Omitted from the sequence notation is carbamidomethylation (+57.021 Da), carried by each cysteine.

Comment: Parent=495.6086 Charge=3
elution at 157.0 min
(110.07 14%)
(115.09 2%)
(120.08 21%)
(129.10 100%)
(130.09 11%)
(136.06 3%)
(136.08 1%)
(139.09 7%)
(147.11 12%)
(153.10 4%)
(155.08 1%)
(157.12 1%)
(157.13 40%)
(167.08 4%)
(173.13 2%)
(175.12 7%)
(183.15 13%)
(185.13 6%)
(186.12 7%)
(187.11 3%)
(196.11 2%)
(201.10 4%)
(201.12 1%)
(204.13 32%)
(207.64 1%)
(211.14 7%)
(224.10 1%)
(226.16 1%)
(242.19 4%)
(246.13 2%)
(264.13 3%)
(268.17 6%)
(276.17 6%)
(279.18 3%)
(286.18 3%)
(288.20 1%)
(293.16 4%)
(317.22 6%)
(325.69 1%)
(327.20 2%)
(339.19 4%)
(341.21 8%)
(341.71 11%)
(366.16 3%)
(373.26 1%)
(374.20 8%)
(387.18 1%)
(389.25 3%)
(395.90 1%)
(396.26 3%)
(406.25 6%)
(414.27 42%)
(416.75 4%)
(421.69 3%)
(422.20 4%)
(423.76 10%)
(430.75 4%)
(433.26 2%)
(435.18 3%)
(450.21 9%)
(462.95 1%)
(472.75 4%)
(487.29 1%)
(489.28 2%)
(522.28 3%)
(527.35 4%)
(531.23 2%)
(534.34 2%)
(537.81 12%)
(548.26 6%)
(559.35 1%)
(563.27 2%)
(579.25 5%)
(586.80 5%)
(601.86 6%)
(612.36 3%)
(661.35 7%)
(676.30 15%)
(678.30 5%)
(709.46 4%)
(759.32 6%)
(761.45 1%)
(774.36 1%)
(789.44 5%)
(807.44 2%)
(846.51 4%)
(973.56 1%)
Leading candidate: ALKPMHS[Phospho]LIPLGK
Confidence: 0.99
Elemental formula: C65H114N17O18PS; Precursor error: +3.6 ppm; Backbone bonds with an ion: 9 of 12; From protein: Lipopolysaccharide-responsive and beige-like anchor protein (LRBA, P50851); Residues: 1471-1483; Neutral mass: 1483.804 Da; Residues the ladder does not order: A1-L2, P4-M5, S7-L8
Peak assignments: 129.10 (y1-H2O) | 414.27 (y4) | 157.13 (a2) | 204.13 (y2) | 110.07 (Imm-H) | 183.15 (internal IP-CO) | 537.81 (y10-H3PO4 2+) | 147.11 (y1) | 130.09 (y1-NH3) | 423.76 (y8-H3PO4 2+) | 374.20 (b7-H3PO4 2+) | 661.35 (b6-NH3) | 186.12 (y2-H2O) | 211.14 (internal IP) | 185.13 (b2) | 601.86 (y11-H3PO4 2+) | 317.22 (y3) | 268.17 (internal PLG) | 586.80 (y10 2+) | 430.75 (b8-H3PO4 2+) | 527.35 (y5) | 709.46 (y7-H3PO4) | 846.51 (y8-H3PO4) | 242.19 (internal LK) | 472.75 (y8 2+) | 396.26 (y4-H2O) | 366.16 (internal PMH) | 187.11 (y2-NH3) | 489.28 (y9-H3PO4 2+) | 807.44 (y7) | 531.23 (internal HS[Phospho]LI) | 973.56 (b9-H3PO4) | 207.64 (y4 2+) | 226.16 (internal KP) | 462.95 (precursor-H3PO4 3+)

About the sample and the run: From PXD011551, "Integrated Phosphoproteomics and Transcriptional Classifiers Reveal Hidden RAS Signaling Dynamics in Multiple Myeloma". Biological source: Homo sapiens. Conditions of this sample: health: multiple myeloma; strain: AMO-1; extract: phosphopeptide enrichment (Fe3+-IMAC). The digesting enzyme was trypsin. Tandem mass spectra were obtained on Q Exactive Plus by means of HCD fragmentation.